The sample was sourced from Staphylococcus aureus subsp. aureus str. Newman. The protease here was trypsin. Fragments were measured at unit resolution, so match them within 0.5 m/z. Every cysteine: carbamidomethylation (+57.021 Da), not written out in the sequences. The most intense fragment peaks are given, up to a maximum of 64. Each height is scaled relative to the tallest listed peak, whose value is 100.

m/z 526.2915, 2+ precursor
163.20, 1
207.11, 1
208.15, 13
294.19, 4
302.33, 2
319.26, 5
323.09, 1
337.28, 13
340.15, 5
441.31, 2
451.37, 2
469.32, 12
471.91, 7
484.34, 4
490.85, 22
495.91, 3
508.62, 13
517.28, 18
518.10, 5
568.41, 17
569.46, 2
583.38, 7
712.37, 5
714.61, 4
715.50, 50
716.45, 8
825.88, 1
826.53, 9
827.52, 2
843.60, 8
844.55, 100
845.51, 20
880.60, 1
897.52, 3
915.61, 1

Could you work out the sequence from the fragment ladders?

The precursor, m/z 526.2915 with charge state 2+, has neutral mass 1050.568 Da.

y series | from C-terminus | start H2O + H+ (19.018):
y? 340.15: +321.13 = residues not identified by this step
y? 469.32: +129.17 = E
y? 568.41: +99.09 = V
y? 715.50: +147.09 = F
y? 844.55: +129.05 = E
MH+ - last y ion: 207.03 = residues not identified by this step

Take a proton (1.007) as the start and read the b series from the N-terminus:
b? 208.15: +207.14 = residues not identified by this step
b? 337.28: +129.13 = E
b? 484.34: +147.06 = F
b? 583.38: +99.04 = V
b? 712.37: +128.99 = E
b? 826.53: +114.16 = N
b? 897.52: +70.99 = A
Taking water and the last b ion from MH+ leaves 136.05 = residues not identified by this step

Result: <207.14>EFVENA<136.05>, incomplete where a mass is shown.

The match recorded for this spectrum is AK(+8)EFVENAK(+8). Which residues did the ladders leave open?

Gap 207.14 -> AK(+8) (207.146)
Gap 136.05 -> K(+8) (136.109)
Calculated mass 1050.568 Da; observed 1050.568 Da.

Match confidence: confident
Peak identities:
340.15: y3 +NAK(+8)
469.32: y4 +E
568.41: y5 +V
715.50: y6 +F
844.55: y7 +E
490.85: y8++ +K(+8)
208.15: b2 +AK(+8)
337.28: b3 +E
484.34: b4 +F
583.38: b5 +V
712.37: b6 +E
826.53: b7 +N
897.52: b8 +A
451.37: y4-H2O
319.26: b3-H2O
517.28: prec-H2O++
569.46: y5 isotope
716.45: y6 isotope
845.51: y7 isotope